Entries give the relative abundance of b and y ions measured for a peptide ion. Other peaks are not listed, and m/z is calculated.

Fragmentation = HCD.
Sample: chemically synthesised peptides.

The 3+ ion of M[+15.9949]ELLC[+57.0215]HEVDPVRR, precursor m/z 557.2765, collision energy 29
> picco 175.1190: 25 y1+
> picco 264.1743: 100 y4++
> picco 277.0853: 18 b2+
> picco 371.2219: 5 y6++
> picco 390.1693: 16 b3+
> picco 435.7432: 3 y7++
> picco 504.2727: 20 y8++
> picco 527.3412: 42 y4+
> picco 584.2880: 49 y9++
> picco 640.8300: 80 y10++
> picco 642.3682: 9 y5+
> picco 697.3721: 94 y11++
> picco 761.8934: 25 y12++
> picco 1143.4810: 9 b9+

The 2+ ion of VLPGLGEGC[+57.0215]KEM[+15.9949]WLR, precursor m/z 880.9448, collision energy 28
> picco 175.1190: 1 y1+
> picco 213.1598: 2 b2+
> picco 641.2894: 2 y10++
> picco 697.8314: 2 y11++
> picco 726.3421: 1 y12++
> picco 774.8685: 100 y13++
> picco 831.4105: 4 y14++
> picco 1095.5074: 3 y8+
> picco 1281.5714: 4 y10+
> picco 1548.7297: 4 y13+

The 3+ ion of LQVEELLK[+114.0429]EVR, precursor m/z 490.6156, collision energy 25
> picco 175.1190: 12 y1+
> picco 242.1499: 55 b2+
> picco 274.1874: 16 y2+
> picco 323.1876: 16 y4++
> picco 341.2183: 6 b3+
> picco 379.7296: 19 y5++
> picco 403.2299: 30 y3+
> picco 436.2716: 9 y6++
> picco 470.2609: 3 b4+
> picco 500.7929: 7 y7++
> picco 534.3084: 2 b8++
> picco 565.3142: 15 y8++
> picco 599.3035: 15 b5+
> picco 614.8484: 100 y9++
> picco 645.3679: 55 y4+
> picco 678.8777: 22 y10++
> picco 712.3876: 20 b6+
> picco 758.4519: 25 y5+
> picco 825.4716: 4 b7+
> picco 871.5359: 10 y6+
> picco 1000.5786: 13 y7+
> picco 1129.6212: 4 y8+

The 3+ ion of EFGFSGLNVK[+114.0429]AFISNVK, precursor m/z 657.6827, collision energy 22
> picco 147.1128: 2 y1+
> picco 246.1812: 1 y2+
> picco 277.1183: 14 b2+
> picco 280.6738: 1 y5++
> picco 334.1397: 2 b3+
> picco 354.2080: 7 y6++
> picco 360.2242: 4 y3+
> picco 389.7265: 3 y7++
> picco 447.2562: 20 y4+
> picco 481.2082: 3 b4+
> picco 510.7955: 38 y8++
> picco 560.3402: 39 y5+
> picco 597.3011: 2 b10++
> picco 617.3511: 19 y10++
> picco 632.8196: 2 b11++
> picco 673.8932: 6 y11++
> picco 702.4039: 37 y12++
> picco 707.4086: 36 y6+
> picco 745.9199: 100 y13++
> picco 778.4457: 49 y7+
> picco 819.4541: 9 y14++
> picco 847.9648: 68 y15++
> picco 852.3887: 2 b8+
> picco 921.4991: 2 y16++
> picco 951.4570: 3 b9+
> picco 1020.5837: 4 y8+

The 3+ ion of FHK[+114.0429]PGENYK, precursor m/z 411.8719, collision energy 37
> picco 147.1128: 23 y1+
> picco 285.1346: 100 b2+
> picco 310.1761: 25 y2+
> picco 354.1716: 9 y6++
> picco 424.2191: 18 y3+
> picco 527.2725: 7 b3+
> picco 553.2617: 6 y4+
> picco 610.2831: 31 y5+
> picco 707.3359: 68 y6+

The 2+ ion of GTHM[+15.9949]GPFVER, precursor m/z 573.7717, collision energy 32
> picco 159.0764: 3 b2+
> picco 175.1190: 30 y1+
> picco 296.1353: 40 b3+
> picco 304.1616: 6 y2+
> picco 403.2299: 5 y3+
> picco 443.1707: 8 b4+
> picco 494.7371: 51 y8++
> picco 500.1922: 3 b5+
> picco 545.2609: 5 y9++
> picco 550.2984: 2 y4+
> picco 647.3511: 24 y5+
> picco 704.3726: 100 y6+
> picco 744.3134: 3 b7+
> picco 843.3818: 2 b8+
> picco 851.4080: 40 y7+
> picco 972.4244: 2 b9+
> picco 988.4669: 3 y8+

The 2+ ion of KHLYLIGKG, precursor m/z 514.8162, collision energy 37
> picco 204.1343: 60 y2+
> picco 261.1557: 100 y3+
> picco 266.1612: 44 b2+
> picco 374.2398: 48 y4+
> picco 379.2452: 36 b3+
> picco 450.7687: 32 y8++
> picco 487.3239: 20 y5+
> picco 542.3085: 20 b4+
> picco 650.3872: 36 y6+
> picco 655.3926: 44 b5+
> picco 763.4713: 36 y7+
> picco 768.4767: 24 b6+
> picco 825.4981: 16 b7+
> picco 900.5302: 16 y8+

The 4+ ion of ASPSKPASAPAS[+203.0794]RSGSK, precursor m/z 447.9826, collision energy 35
> picco 147.1128: 14 y1+
> picco 159.0764: 100 b2+
> picco 234.1448: 4 y2+
> picco 256.1292: 47 b3+
> picco 284.6581: 2 b6++
> picco 291.1663: 4 y3+
> picco 320.1767: 5 b7++
> picco 378.1983: 11 y4+
> picco 471.2562: 8 b5+
> picco 483.2562: 3 b11++
> picco 496.7540: 4 y8++
> picco 534.2994: 3 y5+
> picco 544.2847: 2 y15+++
> picco 568.3090: 5 b6+
> picco 639.3461: 19 b7+
> picco 659.8335: 10 y12++
> picco 895.4479: 3 y7+
> picco 992.5007: 23 y8+
> picco 1150.5698: 4 y10+